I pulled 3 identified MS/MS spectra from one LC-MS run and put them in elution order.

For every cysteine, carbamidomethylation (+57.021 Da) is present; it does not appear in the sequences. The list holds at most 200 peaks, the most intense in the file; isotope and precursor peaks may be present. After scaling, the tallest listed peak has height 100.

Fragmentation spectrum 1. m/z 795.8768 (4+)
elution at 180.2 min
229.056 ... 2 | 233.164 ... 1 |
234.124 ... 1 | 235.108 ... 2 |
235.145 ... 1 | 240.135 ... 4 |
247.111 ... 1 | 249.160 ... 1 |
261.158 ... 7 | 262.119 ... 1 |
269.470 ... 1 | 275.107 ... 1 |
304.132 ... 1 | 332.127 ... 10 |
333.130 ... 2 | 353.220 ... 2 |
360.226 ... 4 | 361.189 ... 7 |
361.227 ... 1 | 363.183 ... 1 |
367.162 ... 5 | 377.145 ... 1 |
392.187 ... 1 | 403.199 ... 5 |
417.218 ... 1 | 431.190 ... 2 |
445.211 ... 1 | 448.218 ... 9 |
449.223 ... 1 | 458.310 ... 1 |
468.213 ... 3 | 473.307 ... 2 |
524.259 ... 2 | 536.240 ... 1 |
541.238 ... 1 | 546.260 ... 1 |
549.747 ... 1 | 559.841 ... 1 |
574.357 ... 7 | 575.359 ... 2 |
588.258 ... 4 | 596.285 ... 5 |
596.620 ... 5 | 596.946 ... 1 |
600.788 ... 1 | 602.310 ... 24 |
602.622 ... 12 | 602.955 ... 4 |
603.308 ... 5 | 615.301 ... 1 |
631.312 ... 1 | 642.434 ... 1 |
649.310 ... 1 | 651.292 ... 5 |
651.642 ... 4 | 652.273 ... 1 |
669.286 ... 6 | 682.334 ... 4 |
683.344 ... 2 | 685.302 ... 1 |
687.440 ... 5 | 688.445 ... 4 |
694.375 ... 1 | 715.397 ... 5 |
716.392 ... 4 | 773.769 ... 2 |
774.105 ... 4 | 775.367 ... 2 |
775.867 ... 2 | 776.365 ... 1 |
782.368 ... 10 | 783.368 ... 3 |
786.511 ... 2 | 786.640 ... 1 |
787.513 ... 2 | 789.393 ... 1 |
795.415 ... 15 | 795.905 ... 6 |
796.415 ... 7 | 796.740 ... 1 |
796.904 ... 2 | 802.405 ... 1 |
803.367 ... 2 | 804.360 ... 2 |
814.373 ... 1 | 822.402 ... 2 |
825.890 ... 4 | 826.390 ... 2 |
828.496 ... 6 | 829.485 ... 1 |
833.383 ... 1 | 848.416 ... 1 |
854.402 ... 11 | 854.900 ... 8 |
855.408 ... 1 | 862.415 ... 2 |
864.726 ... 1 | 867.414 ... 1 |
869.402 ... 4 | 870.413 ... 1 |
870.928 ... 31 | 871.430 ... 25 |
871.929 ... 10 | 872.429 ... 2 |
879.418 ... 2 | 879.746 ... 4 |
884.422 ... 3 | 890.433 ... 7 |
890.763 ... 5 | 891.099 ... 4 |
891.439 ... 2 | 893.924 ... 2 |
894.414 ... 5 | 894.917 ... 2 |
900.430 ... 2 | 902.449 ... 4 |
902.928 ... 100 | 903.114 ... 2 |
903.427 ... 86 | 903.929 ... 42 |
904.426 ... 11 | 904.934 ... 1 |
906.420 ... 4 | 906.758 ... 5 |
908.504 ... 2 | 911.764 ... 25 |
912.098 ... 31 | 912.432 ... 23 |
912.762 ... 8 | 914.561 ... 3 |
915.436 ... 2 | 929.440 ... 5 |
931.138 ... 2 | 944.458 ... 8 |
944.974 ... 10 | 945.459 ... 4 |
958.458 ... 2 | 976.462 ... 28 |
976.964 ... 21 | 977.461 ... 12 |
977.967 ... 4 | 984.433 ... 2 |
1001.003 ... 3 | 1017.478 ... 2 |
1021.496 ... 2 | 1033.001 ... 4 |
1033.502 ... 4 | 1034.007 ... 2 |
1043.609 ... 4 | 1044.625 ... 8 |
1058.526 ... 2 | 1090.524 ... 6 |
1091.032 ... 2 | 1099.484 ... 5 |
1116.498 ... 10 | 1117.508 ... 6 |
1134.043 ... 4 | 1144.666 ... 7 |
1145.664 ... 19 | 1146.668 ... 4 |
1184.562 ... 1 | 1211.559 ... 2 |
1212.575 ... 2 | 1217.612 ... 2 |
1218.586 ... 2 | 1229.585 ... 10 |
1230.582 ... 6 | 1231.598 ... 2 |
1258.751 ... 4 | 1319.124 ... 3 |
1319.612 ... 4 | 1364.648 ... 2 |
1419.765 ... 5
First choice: VNFSPPGDTSNLFPGTWYLERVDEM[+15.9949]HR
Certainty: 99%
Bonds covered: 14 of 26
Precursor neutral mass: 3179.478 Da
Residues the ladder does not order: V1-F3, P6-D8, T9-N11, L19-E20, R21-D23, E24-R27
Labelled peaks:
902.928  y14^2+
903.427  y14^2+ iso1
903.929  y14^2+ iso2
870.928  y14-CH4SO^2+
912.098  y23^3+ iso1
976.462  y15^2+
911.764  y23^3+
871.430  y14-CH4SO^2+ iso1
912.432  y23^3+ iso2
976.964  y15^2+ iso1
977.461  y15^2+ iso2
854.402  y13^2+
904.426  y14^2+ iso3
871.929  y14-CH4SO^2+ iso2
1116.498  b11
1229.585  b12
448.218  b4
944.458  y15-CH4SO^2+
912.762  y23^3+ iso3
854.900  y13^2+ iso1
361.189  b3
1230.582  b12 iso1
1117.508  b11 iso1
403.199  FPGT internal
1099.484  b11-NH3
894.414  y14-NH3^2+
367.162  PPGD internal
1033.001  y16^2+
682.334  y10^2+
879.746  y22^3+ iso1
588.258  y4
977.967  y15^2+ iso3
825.890  y12^2+
1033.502  y16^2+ iso1
468.213  PPGDT internal
1001.003  y16-CH4SO^2+
775.367  y11^2+
524.259  y4-CH4SO
826.390  y12^2+ iso1
872.429  y14-CH4SO^2+ iso3
879.418  y22^3+
775.867  y11^2+ iso1
235.108  FS internal
893.924  y14-H2O^2+
1034.007  y16^2+ iso2
822.402  y13-CH4SO^2+
431.190  b4-NH3
894.917  y14-NH3^2+ iso1
958.458  y7
855.408  y13^2+ iso2
776.365  y11^2+ iso2
814.373  b8
449.223  b4 iso1
600.788  y9^2+
234.124  NF-CO internal
262.119  NF internal

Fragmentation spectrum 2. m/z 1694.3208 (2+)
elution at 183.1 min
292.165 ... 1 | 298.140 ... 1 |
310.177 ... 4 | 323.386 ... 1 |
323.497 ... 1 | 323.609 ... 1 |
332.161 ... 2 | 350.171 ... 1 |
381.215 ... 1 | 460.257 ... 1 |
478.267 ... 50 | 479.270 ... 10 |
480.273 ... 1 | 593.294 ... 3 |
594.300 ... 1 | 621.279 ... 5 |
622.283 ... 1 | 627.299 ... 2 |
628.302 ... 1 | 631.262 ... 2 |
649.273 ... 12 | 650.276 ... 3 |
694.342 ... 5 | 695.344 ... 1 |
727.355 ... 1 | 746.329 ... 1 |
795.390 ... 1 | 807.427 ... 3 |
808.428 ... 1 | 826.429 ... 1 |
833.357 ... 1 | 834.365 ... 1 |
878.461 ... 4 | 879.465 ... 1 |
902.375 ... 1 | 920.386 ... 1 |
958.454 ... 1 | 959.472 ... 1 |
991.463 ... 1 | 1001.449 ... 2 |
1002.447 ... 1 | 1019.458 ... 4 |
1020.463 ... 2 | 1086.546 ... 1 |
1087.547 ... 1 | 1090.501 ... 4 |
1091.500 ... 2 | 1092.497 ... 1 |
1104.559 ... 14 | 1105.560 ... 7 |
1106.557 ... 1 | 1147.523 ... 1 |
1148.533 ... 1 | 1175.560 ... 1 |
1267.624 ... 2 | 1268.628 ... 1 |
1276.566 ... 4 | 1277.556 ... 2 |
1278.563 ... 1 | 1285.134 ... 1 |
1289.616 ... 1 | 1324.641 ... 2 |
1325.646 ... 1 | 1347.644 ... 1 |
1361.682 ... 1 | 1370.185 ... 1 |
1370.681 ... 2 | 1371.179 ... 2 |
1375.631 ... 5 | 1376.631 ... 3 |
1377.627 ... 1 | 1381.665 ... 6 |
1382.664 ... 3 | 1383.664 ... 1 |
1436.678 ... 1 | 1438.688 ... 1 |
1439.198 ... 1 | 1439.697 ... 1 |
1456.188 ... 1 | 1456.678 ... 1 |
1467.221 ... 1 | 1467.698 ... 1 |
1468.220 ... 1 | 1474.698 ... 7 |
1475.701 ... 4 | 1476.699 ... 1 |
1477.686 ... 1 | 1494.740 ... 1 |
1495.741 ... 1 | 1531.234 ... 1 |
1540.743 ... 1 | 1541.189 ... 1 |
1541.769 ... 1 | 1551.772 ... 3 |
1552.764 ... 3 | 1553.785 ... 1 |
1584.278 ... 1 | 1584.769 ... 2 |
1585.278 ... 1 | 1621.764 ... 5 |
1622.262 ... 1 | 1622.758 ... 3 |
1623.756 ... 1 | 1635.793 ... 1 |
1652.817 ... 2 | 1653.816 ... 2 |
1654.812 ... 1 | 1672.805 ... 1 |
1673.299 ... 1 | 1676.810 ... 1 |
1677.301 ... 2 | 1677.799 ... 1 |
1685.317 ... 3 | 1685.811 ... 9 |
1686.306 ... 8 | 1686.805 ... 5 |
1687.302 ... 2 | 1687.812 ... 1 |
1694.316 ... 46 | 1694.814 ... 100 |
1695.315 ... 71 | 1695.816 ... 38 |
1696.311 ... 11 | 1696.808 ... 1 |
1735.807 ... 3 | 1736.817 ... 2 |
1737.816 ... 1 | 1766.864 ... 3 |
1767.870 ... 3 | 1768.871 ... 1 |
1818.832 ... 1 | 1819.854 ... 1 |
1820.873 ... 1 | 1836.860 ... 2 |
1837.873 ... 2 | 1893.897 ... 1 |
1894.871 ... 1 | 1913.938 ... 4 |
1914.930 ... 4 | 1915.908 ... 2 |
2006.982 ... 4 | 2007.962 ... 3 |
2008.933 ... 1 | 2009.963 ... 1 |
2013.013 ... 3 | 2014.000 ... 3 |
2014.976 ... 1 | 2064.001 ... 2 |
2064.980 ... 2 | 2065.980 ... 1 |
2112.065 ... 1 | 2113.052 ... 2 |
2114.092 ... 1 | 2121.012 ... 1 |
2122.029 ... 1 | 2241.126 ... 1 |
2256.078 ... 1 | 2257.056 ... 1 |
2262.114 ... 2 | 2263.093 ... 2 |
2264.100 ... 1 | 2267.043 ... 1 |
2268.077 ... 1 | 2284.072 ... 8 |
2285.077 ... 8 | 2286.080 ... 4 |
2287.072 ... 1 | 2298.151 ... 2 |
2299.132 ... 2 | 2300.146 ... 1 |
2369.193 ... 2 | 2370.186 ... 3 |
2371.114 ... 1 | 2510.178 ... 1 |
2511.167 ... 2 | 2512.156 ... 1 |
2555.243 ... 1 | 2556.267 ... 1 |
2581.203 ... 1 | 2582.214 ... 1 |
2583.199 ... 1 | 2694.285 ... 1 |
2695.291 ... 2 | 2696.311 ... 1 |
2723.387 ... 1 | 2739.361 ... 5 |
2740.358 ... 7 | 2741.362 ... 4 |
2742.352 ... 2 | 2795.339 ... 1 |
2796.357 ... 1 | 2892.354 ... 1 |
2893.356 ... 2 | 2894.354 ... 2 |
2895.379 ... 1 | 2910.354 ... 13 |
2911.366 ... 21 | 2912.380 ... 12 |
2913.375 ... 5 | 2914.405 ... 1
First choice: GYSFGHPSSVAGEVVFNTGLGGYPEALTDPAYK
Certainty: 99%
Bonds covered: 28 of 32
Precursor neutral mass: 3386.627 Da
Residues the ladder does not order: G1-Y2, G5-H6, P24-E25, Y32-K33
Labelled peaks:
1694.814  precursor^2+ iso1
1695.315  precursor^2+ iso2
478.267  y4
1694.316  precursor^2+
1695.816  precursor^2+ iso3
2911.366  b29 iso1
1104.559  y10
2910.354  b29
2912.380  b29 iso2
649.273  b6
479.270  y4 iso1
1685.811  precursor-NH3^2+
1686.306  precursor-NH3^2+ iso1
2284.072  b23
2285.077  b23 iso1
2740.358  y27 iso1
1474.698  b15
1105.560  y10 iso1
1381.665  y13
1375.631  b14
621.279  a6
2739.361  y27
2913.375  b29 iso3
1686.805  precursor-NH3^2+ iso2
1621.764  b16
694.342  y6
310.177  y2
1913.938  y18
1475.701  b15 iso1
2741.362  y27 iso2
1090.501  b11
1019.458  b10
1914.930  y18 iso1
2006.982  b20
878.461  y8
1276.566  b13
2286.080  b23 iso2
1382.664  y13 iso1
1551.772  y15
1766.864  y17
1685.317  precursor-H2O^2+
593.294  y5
1376.631  b14 iso1
1622.758  b16 iso1
650.276  b6 iso1
2370.186  y23 iso1
1735.807  b17
807.427  y7
1552.764  y15 iso1
2014.000  y19 iso1
2013.013  y19
1767.870  y17 iso1
1652.817  y16
332.161  PAY internal
1370.681  y27^2+ iso1
2695.291  b27 iso1
627.299  PEALTD internal
1736.817  b17 iso1
2369.193  y23
1836.860  b18
1091.500  b11 iso1
2511.167  b25 iso1
1001.449  b10-H2O
1267.624  y11
1653.816  y16 iso1
1687.302  precursor-NH3^2+ iso3
1020.463  b10 iso1
2298.151  y22
2064.001  b21
1324.641  y12
2113.052  y20 iso1
2893.356  b29-H2O iso1
1371.179  y27^2+ iso2
631.262  b6-H2O
2894.354  b29-H2O iso2
1837.873  b18 iso1
2742.352  y27 iso3
1584.769  y31^2+ iso1
2122.029  b22 iso1
1476.699  b15 iso2
1106.557  y10 iso2
2510.178  b25
2582.214  b26 iso1
2112.065  y20
1370.185  y27^2+
879.465  y8 iso1
2796.357  b28 iso1
1584.278  y31^2+
920.386  b9
2256.078  a23
2121.012  b22
1325.646  y12 iso1
808.428  y7 iso1
2287.072  b23 iso3
2696.311  b27 iso2
833.357  b8
1585.278  y31^2+ iso2
1540.743  y30^2+
622.283  a6 iso1
2581.203  b26
1147.523  b12
2795.339  b28
1494.740  y14
2694.285  b27
480.273  y4 iso2
381.215  y3
460.257  y4-H2O
628.302  PEALTD internal iso1
1002.447  b10-H2O iso1
1768.871  y17 iso2
2892.354  b29-H2O
1623.756  b16 iso2
1377.627  b14 iso2
1495.741  y14 iso1
1383.664  y13 iso2
2583.199  b26 iso2
1893.897  b19
1635.793  y16-NH3
1347.644  b27^2+
292.165  y2-H2O
1737.816  b17 iso2
2267.043  b23-NH3
1268.628  y11 iso1
991.463  a10
2895.379  b29-H2O iso3
1654.812  y16 iso2
1818.832  b18-H2O
695.344  y6 iso1
2512.156  b25 iso2
2556.267  y25 iso1
1086.546  y10-H2O
594.300  y5 iso1
902.375  b9-H2O
834.365  b8 iso1
1467.221  y29^2+
1087.547  y10-H2O iso1
1531.234  b31-NH3^2+
298.140  PEA internal
746.329  b7
2241.126  y21
1361.682  y27-NH3^2+
1092.497  b11 iso2
2555.243  y25
1148.533  b12 iso1

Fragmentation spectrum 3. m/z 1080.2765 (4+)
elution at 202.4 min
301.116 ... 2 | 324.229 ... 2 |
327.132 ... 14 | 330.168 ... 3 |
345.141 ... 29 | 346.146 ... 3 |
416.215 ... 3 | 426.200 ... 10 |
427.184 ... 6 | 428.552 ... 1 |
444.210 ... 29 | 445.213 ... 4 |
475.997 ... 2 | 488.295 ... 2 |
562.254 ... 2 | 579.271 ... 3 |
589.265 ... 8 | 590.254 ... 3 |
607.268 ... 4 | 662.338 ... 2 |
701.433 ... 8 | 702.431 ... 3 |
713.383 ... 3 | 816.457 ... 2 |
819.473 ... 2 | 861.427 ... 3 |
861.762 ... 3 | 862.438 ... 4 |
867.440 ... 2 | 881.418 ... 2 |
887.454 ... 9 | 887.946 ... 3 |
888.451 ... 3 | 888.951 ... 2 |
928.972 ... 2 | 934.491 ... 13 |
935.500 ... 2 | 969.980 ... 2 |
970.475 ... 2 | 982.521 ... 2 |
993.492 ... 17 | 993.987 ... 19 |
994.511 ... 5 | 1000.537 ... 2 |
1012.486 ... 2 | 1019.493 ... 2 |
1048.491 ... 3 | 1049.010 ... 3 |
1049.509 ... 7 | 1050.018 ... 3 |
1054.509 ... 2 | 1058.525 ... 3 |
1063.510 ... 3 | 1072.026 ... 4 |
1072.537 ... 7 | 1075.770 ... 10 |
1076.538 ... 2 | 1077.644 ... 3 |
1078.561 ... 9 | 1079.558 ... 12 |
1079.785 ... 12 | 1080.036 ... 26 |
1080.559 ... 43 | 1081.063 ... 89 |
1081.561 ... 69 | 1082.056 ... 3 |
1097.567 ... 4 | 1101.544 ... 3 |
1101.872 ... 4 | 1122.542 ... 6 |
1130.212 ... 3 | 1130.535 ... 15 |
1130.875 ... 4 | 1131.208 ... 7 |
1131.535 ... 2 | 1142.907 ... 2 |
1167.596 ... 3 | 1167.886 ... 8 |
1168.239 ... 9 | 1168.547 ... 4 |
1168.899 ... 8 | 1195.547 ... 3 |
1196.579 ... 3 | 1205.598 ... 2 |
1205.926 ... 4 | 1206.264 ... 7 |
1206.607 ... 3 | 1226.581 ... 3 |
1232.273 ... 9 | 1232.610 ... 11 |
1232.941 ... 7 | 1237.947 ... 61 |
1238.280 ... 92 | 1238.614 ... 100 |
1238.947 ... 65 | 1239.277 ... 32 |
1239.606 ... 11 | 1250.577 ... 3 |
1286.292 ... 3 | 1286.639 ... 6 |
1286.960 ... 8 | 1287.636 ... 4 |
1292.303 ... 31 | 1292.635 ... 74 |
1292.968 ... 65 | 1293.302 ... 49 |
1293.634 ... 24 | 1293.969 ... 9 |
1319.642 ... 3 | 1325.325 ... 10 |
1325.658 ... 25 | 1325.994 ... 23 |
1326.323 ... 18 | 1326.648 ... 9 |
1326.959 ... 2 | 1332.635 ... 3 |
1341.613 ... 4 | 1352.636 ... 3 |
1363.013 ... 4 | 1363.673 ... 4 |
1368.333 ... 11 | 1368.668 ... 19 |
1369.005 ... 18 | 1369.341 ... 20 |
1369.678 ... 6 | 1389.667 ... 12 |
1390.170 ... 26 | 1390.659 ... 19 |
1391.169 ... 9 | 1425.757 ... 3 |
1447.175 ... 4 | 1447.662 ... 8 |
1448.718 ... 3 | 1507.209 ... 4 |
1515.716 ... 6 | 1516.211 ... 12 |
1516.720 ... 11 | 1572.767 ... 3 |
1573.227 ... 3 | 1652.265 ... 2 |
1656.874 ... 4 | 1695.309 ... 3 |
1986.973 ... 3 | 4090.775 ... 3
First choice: NTEVYPILSSALHDPQYFEQPDSFNPDHFLDANGALKK
Certainty: 90%
Bonds covered: 18 of 37
Precursor neutral mass: 4317.077 Da
Residues the ladder does not order: N1-T2, S9-A11, P15-Q20, P21-D22, S23-F24, P26-F29, A32-K38
Labelled peaks:
1238.614  y33^3+ iso2
1238.280  y33^3+ iso1
1292.635  y34^3+ iso1
1238.947  y33^3+ iso3
1292.968  y34^3+ iso2
1237.947  y33^3+
1293.302  y34^3+ iso3
1292.303  y34^3+
345.141  b3
444.210  b4
1390.170  b24^2+
1325.658  y35^3+ iso1
1325.994  y35^3+ iso2
1369.341  y36^3+ iso3
1368.668  y36^3+ iso1
993.987  y18^2+ iso1
1326.323  y35^3+ iso3
1369.005  y36^3+ iso2
993.492  y18^2+
1130.535  b29^3+
327.132  b3-H2O
1389.667  y24^2+
1516.211  y26^2+ iso1
1368.333  y36^3+
1516.720  y26^2+ iso2
426.200  b4-H2O
1075.770  precursor-H2O^4+
1325.325  y35^3+
887.454  y16^2+
701.433  y7
589.265  b5-H2O
1167.886  y31^3+
1131.208  b29^3+ iso2
1206.264  y32^3+ iso2
1515.716  y26^2+
427.184  b4-NH3
1507.209  y26-NH3^2+
445.213  b4 iso1
1447.175  b25^2+
607.268  b5
1130.875  b29^3+ iso1
1205.926  y32^3+ iso1
1695.309  b29^2+
330.168  TEV internal
713.383  b13^2+
416.215  a4
1206.607  y32^3+ iso3
1048.491  y27^3+
590.254  b5-NH3
1425.757  b13
346.146  b3 iso1
1332.635  y23-NH3^2+
702.431  y7 iso1
1130.212  y30^3+
1049.010  y19-NH3^2+
1131.535  b29^3+ iso3
324.229  PIL internal
1205.598  y32^3+
816.457  y8
301.116  DAN internal

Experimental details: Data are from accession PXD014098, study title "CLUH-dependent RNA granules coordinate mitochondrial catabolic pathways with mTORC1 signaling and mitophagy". The specimen is from Mus musculus. The study asks how the mRNA-binding protein CLUH organises mitochondrial metabolism in liver cells in response to nutrients. Label-free proteomics compared primary hepatocytes from liver-specific Cluh knockout mice and wild-type littermates, under basal glucose-rich medium and after 2 h of HBSS starvation. Conditions of this sample: material: primary hepatocytes; genotype: liver-specific Cluh knockout. Enzyme: trypsin. Precursors were fragmented using HCD; instrument: Q Exactive.